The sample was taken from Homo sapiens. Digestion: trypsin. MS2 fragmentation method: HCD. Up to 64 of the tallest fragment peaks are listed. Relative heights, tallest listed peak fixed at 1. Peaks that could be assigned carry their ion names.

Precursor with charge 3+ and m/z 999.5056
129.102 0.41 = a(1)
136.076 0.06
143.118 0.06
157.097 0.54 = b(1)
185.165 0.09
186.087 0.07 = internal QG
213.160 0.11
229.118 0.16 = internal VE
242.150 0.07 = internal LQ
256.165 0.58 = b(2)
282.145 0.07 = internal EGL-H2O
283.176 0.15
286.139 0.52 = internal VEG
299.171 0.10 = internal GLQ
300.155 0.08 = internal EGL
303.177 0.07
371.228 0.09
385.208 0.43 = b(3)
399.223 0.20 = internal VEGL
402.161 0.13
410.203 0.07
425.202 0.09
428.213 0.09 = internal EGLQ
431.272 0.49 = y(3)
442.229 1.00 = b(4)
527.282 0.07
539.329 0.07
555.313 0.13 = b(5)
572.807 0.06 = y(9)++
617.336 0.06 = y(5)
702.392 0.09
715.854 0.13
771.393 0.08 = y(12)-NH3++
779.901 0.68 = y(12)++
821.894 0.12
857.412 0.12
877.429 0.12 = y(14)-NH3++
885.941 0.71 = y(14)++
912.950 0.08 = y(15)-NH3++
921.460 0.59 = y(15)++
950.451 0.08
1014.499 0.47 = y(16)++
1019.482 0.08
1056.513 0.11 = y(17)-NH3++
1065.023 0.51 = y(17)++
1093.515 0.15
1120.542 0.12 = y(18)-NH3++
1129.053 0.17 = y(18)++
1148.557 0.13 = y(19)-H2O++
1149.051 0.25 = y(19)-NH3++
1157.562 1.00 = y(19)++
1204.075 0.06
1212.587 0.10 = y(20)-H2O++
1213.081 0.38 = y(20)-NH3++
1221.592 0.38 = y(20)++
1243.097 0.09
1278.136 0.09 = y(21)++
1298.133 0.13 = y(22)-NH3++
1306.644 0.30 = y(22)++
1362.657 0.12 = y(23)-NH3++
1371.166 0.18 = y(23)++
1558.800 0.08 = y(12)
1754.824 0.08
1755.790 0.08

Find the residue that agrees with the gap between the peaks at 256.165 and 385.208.
With a residue mass of 129.043, glutamate (E) matches the gap of 129.043.

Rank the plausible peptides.
[Carbamyl]-LVEGLQGQTWAPDWVEELREADRQK (99%)

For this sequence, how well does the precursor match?
From the calculated m/z, 999.5002, an error of +5.4 ppm follows.

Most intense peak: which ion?
Ion b(4) is the peak at m/z 442.229: the first 4 residues (LVEG), charge 1+.